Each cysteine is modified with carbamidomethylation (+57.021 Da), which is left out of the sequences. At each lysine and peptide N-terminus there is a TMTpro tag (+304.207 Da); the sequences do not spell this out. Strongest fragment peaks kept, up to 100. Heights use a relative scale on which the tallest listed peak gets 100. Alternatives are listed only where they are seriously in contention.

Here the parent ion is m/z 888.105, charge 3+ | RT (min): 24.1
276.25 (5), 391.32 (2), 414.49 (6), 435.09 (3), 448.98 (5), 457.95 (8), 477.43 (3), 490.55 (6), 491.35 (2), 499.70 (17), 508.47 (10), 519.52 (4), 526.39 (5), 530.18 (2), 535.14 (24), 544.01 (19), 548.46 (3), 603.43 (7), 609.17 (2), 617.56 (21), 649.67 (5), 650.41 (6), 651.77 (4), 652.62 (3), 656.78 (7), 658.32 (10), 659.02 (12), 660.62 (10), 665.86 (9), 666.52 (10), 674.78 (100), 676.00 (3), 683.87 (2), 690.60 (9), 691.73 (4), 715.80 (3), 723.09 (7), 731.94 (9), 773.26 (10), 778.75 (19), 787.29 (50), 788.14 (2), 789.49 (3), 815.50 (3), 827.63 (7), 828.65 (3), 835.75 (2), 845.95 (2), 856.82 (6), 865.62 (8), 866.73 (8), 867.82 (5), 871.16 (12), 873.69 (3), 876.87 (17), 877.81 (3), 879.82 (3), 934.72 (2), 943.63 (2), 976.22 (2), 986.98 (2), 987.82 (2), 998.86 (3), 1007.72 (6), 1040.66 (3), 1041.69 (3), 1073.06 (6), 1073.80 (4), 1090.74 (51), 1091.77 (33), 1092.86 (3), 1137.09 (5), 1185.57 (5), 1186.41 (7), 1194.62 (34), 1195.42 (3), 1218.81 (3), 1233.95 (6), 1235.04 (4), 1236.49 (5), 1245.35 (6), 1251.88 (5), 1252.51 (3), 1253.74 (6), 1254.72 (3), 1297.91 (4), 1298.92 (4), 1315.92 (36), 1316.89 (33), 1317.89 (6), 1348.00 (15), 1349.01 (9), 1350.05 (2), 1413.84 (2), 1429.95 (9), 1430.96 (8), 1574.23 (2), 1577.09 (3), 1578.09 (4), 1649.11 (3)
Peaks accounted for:
y_4: 519.52
y_7: 865.62
y_9: 1090.74
y_10: 1218.81
y_11: 1315.92
y_12: 1429.95
y_13: 1577.09
b_4: 690.60
b_5++: 414.49
b_7++: 508.47
b_8++: 544.01
b_9: 1233.95
b_9++: 617.56
b_10: 1348.00
b_10++: 674.78
b_11++: 723.09
b_12++: 787.29
b_13++: 835.75
b_7-H2O++: 499.70
b_8-H2O++: 535.14
y_6 or b_12-NH3++: 778.75
b_4 isotope: 691.73
y_9 isotope: 1091.77
b_9 isotope: 1235.04
y_11 isotope: 1316.89
b_10 isotope: 1349.01
y_12 isotope: 1430.96
y_13 isotope: 1578.09
Candidate sequences:
- ASLNHSTAFNPQPQSQMQDTR [99%]
Chemical formula: C105[13C]7H177N33[15N]2O38S
Theoretical neutral mass: 2661.2890 Da
Share of listed intensity explained: 58%
Cleavages seen: 11 of 20
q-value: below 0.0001
From protein: Runt-related transcription factor 1 (RUNX1, Q01196)
Position in protein: 224-244
Protein's organism: Homo sapiens
Order not shown by the fragments: A1-N4, S6-T7, S15-M17, Q18-R21

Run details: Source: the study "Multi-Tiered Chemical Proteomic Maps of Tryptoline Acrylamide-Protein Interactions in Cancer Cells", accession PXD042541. The sample under study is from Homo sapiens. Conditions of this sample: strain: Ramos; material: cells. The digesting enzyme was trypsin. Fragmentation technique: CID. Fragment masses are of low resolution, good to about 0.5 m/z.